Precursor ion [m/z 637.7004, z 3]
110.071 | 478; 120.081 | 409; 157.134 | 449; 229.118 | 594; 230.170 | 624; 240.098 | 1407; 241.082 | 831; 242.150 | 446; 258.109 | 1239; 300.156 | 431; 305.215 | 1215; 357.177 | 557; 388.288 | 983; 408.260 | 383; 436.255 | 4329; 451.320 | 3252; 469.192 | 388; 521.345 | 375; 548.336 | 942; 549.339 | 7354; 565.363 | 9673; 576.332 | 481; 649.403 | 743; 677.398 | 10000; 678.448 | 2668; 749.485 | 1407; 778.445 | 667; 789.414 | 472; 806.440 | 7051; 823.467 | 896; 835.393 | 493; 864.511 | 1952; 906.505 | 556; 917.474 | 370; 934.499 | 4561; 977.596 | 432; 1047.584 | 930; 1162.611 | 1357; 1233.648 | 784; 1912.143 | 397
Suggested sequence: (+304.21)-MLQEQLDAINK(+304.21) (near certain)
Monoisotopic mass: 1910.0792 Da
Precursor mass error: +0.1 ppm
Matched intensity: 91%
Cleavages seen: 10 of 10
Cleavage: one end was not made by the enzyme
Stretches of unproven order: none
What each peak is: 451.320 -> y(1)+; 565.363 -> y(2)+; 678.448 -> y(3)+; 749.485 -> y(4)+; 864.511 -> y(5)+; 977.596 -> y(6)+; 436.255 -> b(1)+; 549.339 -> b(2)+; 677.398 -> b(3)+; 806.440 -> b(4)+; 934.499 -> b(5)+; 1047.584 -> b(6)+; 1162.611 -> b(7)+; 1233.648 -> b(8)+; 548.336 -> y(2)-NH3+; 789.414 -> b(4)-NH3+; 917.474 -> b(5)-NH3+; 408.260 -> a(1)+; 521.345 -> a(2)+; 649.403 -> a(3)+; 778.445 -> a(4)+; 906.505 -> a(5)+; 229.118 -> internal-LD; 240.098 -> internal-QE-H2O; 242.150 -> internal-LQ; 258.109 -> internal-QE; 300.156 -> internal-LDA; 357.177 -> internal-QLD; 305.215 -> tag ion

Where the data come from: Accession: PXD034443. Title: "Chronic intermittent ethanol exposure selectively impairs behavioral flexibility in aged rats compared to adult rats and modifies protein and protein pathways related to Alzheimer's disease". Sample source (organism): Rattus norvegicus. Sample details: material: hippocampus; time: young adult (8 weeks old at start); tmt mix: ethanol gavage and water gavage rats; fraction: 5. Proteins were proteolysed with trypsin. Measurements were performed with Q Exactive HF as the instrument.